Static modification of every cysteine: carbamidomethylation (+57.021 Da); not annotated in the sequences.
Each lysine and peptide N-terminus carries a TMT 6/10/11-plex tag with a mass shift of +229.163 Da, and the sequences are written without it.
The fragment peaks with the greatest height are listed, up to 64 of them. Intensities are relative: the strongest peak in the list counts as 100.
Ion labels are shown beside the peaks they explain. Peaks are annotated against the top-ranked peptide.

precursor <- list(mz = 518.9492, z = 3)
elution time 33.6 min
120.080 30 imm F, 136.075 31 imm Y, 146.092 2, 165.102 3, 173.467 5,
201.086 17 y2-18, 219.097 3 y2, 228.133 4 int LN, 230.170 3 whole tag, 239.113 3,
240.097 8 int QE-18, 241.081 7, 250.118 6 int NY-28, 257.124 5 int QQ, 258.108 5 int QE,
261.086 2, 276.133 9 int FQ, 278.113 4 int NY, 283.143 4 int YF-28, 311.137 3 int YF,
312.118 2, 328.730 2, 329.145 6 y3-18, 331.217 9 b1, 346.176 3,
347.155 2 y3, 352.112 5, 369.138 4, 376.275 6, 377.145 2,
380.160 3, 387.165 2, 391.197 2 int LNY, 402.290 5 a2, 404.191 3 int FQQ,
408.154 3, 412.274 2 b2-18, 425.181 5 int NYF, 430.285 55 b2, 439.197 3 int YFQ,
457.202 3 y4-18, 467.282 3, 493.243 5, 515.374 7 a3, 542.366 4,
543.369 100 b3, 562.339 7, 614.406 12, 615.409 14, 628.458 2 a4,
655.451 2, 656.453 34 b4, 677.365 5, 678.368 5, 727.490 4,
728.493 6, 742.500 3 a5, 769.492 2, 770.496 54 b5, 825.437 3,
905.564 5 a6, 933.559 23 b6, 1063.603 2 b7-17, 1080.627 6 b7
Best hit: TVLLNYFQQEA
Est. probability: 99%
PTMs: only the fixed ones | Explained intensity: 79% | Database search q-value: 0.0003 | Source protein: 40S ribosomal protein S12 (CTHT_0070080, G0SHH9) | Species: Chaetomium thermophilum | Neutral mass: 1553.826 Da | Order taken from the database: E10-A11
Probable co-eluting peptide: SLLAIFDGEK/3 at m/z 517.64, with y1 at 376.28, y3 at 562.34, b4 at 614.41, y4 at 677.37, b5 at 727.49

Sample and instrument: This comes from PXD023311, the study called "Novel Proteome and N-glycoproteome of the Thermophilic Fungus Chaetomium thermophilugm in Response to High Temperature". In terms of species, the sample is from Thermochaetoides thermophila. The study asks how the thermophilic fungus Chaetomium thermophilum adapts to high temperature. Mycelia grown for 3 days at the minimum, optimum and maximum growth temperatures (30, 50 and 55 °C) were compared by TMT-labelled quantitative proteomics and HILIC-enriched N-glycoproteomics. Experimental condition: strain: CGMCC 3.17990; material: mycelium; medium: CCM medium; time: 3 days growth; temperature: 30, 50 and 55 °C mixed in one TMT set; fraction: 13. The proteins were cleaved with trypsin. MS/MS on Q Exactive Plus, fragmentation by HCD.